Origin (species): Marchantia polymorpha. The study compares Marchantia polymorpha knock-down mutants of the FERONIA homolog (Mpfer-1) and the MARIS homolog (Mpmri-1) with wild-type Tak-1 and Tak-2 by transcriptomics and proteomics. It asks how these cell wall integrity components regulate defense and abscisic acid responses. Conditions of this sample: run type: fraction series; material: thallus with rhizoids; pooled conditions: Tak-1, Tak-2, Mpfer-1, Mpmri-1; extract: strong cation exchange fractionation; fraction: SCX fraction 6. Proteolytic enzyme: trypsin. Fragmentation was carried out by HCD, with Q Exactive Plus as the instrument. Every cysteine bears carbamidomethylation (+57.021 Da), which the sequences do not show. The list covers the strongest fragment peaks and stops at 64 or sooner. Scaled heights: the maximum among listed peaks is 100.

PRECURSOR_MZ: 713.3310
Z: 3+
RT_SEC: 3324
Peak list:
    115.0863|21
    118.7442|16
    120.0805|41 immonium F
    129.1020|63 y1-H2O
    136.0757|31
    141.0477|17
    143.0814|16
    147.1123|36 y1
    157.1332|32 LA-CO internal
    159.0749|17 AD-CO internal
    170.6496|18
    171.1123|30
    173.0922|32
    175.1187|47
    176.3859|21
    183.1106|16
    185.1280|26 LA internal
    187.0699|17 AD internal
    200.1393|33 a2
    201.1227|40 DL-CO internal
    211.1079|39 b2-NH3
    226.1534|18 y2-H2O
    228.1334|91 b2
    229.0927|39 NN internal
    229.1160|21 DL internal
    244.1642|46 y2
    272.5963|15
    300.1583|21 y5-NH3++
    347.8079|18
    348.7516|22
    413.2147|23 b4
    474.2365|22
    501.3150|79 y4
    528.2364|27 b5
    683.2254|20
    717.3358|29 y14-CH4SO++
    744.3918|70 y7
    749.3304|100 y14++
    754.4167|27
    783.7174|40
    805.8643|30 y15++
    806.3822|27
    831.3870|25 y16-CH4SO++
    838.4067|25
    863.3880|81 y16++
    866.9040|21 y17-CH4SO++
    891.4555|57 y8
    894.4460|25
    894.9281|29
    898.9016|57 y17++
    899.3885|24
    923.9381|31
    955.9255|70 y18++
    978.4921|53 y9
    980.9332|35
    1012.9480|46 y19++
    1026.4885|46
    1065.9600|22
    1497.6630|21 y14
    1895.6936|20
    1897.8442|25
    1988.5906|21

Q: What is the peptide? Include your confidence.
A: INNADLAGDM[Oxidation]ESFGADTRPK, 99%

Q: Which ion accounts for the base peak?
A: The annotation at m/z 749.3304 is y14++, which stands for the last 14 residues (AGDMESFGADTRPK), charge 2+.

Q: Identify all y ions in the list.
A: y1, y2, y4, y7, y8, y9, y14, y15, y16, y17, y18 and y19.

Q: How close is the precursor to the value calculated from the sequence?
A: The calculated value is m/z 713.3321, and the resulting error is -1.6 ppm.